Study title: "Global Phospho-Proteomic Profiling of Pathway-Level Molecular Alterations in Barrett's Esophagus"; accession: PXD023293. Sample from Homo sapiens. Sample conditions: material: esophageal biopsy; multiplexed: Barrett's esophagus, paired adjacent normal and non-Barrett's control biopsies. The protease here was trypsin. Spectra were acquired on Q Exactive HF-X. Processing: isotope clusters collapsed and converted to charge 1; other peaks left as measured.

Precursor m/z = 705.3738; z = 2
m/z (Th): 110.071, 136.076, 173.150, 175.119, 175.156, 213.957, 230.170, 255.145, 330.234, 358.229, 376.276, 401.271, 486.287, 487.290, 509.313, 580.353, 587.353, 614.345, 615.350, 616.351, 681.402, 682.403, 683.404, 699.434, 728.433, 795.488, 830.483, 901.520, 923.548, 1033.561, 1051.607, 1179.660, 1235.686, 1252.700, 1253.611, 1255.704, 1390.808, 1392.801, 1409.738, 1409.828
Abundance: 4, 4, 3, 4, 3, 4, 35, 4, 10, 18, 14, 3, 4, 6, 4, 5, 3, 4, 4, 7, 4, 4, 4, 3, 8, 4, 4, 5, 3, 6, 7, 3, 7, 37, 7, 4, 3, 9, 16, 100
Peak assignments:
Y immonium	136.076
y1	175.119
intact tag	230.170
y2-17	255.145
p	1409.738
Best candidate: (tmt)-MQTAGVTGYPR
Conf.: about even, 55%
Other contenders: something else (about even, 45%)